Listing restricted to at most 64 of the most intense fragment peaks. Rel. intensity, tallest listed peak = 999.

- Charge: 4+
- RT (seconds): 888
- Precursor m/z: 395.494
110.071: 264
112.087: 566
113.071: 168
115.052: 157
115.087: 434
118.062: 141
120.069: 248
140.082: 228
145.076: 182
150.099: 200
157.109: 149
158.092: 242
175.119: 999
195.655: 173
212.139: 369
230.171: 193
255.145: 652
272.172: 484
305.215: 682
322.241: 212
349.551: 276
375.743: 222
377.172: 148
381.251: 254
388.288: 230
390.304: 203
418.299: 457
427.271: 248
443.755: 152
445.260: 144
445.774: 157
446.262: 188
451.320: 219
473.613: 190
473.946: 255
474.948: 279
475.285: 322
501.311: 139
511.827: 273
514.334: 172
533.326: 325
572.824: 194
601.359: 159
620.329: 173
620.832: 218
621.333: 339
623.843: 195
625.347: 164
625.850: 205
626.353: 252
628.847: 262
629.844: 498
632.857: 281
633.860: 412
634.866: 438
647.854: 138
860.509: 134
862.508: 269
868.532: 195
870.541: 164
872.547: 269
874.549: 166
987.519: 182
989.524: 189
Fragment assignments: 112.087 -> immonium R-NH3; 157.109 -> y1-H2O; 158.092 -> y1-NH3; 175.119 -> y1; 255.145 -> y2-NH3; 272.172 -> y2; 305.215 -> whole tag; 349.551 -> y6^3; 381.251 -> y4^2; 390.304 -> a1; 418.299 -> b1; 445.774 -> y5^2; 533.326 -> b2; 572.824 -> y7-NH3^2
Call: [TMTpro]-IDREGK[TMTpro]PR (confidence 0.99)
Modified residues: a TMTpro tag on the N-terminus and a TMTpro tag on K6; Calculated monoisotopic mass: 1577.9499 Da; Share of listed intensity explained: 33%; Bond coverage: 6 of 7; Protein: Small ribosomal subunit protein eS12 (RPS12, P25398); Residues: 94-101; Organism: Homo sapiens

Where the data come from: Organism(s): Homo sapiens. The peptides result from digestion with trypsin. Data were collected with HCD fragmentation on Orbitrap Exploris 480.